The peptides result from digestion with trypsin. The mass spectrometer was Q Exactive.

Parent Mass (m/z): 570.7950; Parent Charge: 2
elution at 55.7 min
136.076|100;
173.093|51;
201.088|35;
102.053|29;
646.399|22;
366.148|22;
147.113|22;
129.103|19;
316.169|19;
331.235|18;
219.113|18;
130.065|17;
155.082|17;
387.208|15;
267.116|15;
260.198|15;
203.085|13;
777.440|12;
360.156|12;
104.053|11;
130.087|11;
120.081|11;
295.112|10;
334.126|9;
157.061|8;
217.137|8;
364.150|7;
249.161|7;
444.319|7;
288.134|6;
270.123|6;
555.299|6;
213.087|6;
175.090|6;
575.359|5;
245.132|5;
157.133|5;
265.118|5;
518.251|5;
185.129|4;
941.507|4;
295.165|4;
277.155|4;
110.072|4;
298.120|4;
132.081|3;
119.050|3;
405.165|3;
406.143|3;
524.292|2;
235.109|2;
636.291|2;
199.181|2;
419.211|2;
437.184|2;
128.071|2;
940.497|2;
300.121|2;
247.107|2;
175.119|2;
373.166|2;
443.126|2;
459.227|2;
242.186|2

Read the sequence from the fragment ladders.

The neutral mass calculated from the precursor m/z 570.7950 and charge 2+ is 1139.575 Da.

The y ions, taken from the C-terminus, build up from water plus a proton (19.018):
y1 147.113: +128.095 = K
y2 260.198: +113.085 = L/I
y3 331.235: +71.037 = A
y4 444.319: +113.084 = L/I
y5 575.359: +131.040 = M
y6 646.399: +71.040 = A
y7 777.440: +131.041 = M
y8 940.497: +163.057 = Y
From: last y ion; to: whole peptide (MH+); difference: 200.09 = maybe A + E; order not shown

Take a proton (1.007) as the start and read the b series from the N-terminus:
b2 201.088: +200.081 = maybe A + E; order not shown
b3 364.150: +163.062 = Y

Partial sequence: <200.081>YMAMLALK. Each L may be isoleucine.

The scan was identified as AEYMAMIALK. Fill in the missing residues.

- AE: calculated 200.080, observed 200.081
The whole peptide comes to 1139.572 Da, against 1139.575 measured.

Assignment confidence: almost certain
Fragment assignments:
  136.076 imm(Y)
  173.093 a2
  201.088 b2
  646.399 y6
  366.148 internal-YMA
  147.113 y1
  129.103 y1-H2O
  316.169 internal-AMI
  331.235 y3
  387.208 internal-AMIA
  267.116 internal-YM-CO
  260.198 y2
  203.085 internal-MA
  777.440 y7
  104.053 imm(M)
  130.087 y1-NH3
  295.112 internal-YM
  334.126 internal-MAM
  217.137 internal-MI-CO
  364.150 b3
  444.319 y4
  175.090 internal-MA-CO
  575.359 y5
  245.132 internal-MI
  157.133 internal-IA-CO
  185.129 internal-IA
  940.497 y8
  242.186 y2-H2O